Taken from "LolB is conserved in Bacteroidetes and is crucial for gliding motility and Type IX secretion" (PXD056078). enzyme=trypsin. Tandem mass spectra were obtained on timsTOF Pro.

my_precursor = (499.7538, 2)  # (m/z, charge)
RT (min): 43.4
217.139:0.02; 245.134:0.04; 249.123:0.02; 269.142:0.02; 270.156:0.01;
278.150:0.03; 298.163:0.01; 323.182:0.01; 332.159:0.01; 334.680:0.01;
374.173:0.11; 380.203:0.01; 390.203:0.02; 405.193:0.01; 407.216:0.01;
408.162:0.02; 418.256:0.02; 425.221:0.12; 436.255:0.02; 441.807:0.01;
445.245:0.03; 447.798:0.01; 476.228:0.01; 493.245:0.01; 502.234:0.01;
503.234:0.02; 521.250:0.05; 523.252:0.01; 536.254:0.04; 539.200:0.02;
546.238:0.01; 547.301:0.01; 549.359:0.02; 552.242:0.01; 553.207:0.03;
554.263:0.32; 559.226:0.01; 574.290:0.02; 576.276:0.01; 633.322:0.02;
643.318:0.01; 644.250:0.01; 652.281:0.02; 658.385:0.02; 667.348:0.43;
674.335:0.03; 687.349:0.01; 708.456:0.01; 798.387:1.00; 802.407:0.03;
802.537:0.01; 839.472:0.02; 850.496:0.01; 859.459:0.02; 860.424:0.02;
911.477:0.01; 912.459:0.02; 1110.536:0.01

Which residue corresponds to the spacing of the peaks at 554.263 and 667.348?
The gap equals 113.085 and corresponds to leucine or isoleucine (L/I), which has a residue mass of 113.084.

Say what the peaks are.
278.150: y2+ | 425.221: y3+ | 554.263: y4+ | 667.348: y5+ | 798.387: y6+ | 911.477: y7+ | 332.159: b3+ | 445.245: b4+ | 574.290: b5+ | 536.254: y4-H2O+ | 374.173: internal MIE | 390.203: internal IEF

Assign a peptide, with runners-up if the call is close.
SLMIEFMK
Reliability: 99%

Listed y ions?
y2, y3, y4, y5, y6 and y7.

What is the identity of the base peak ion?
The ion y6+ accounts for m/z 798.387: the last 6 residues (MIEFMK), charge 1+.

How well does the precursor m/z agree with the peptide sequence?
The m/z should be 499.7561 in theory, so the error is -4.6 ppm.

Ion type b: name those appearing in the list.
b3, b4 and b5.